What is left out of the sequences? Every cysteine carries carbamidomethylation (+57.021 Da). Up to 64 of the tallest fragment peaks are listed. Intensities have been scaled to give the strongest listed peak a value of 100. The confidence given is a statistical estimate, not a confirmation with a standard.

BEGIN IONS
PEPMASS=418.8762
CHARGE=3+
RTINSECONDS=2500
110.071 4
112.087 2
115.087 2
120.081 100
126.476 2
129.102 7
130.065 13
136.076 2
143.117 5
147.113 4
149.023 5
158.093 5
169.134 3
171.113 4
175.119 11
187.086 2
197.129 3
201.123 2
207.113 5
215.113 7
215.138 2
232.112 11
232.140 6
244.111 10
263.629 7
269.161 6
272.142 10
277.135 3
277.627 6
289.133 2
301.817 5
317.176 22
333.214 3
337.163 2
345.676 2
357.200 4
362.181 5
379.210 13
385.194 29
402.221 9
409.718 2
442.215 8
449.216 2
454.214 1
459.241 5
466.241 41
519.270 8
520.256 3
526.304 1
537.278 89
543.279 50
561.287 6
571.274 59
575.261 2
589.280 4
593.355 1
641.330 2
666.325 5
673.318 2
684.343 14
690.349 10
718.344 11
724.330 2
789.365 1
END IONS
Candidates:
* RGGNWFASFGR 0.99
Mods: none | Molecular formula: C57H79N19O14 | Calculated monoisotopic mass: 1253.6054 Da | Share of listed intensity explained: 71% | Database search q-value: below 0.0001 | Protein match: NADH dehydrogenase [ubiquinone] flavoprotein 1, mitochondrial (SMACR_07117, A0A8S8ZWM4) | Location: 269-279 | Neutral mass: 1253.607 Da
Fragment ions: Imm-F at 120.081 | y5 at 537.278 | b5 at 571.274 | a5 at 543.279 | y4 at 466.241 | b4 at 385.194 | y6 at 684.343 | y3 at 379.210 | b6 at 718.344 | y1 at 175.119 | a6 at 690.349 | y5-H2O at 519.270 | y2-NH3 at 215.113 | y2 at 232.140 | b5-NH3^2 at 277.627 | y3-NH3 at 362.181 | y1-NH3 at 158.093 | a4 at 357.200 | y5-NH3 at 520.256 | b5-H2O^2 at 277.135 | y4-NH3 at 449.216 | Imm-R-NH3 at 112.087

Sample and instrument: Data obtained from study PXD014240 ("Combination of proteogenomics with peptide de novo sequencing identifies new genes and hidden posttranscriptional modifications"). The sample was obtained from Sordaria macrospora. Conditions of this sample: strain: R19027 (wild type); genotype: wild type; genome: PRJNA391581; material: mycelium; time: 7 days; medium: BMM liquid medium; method: trypsin digestion, pH 8. Digestion protease: trypsin.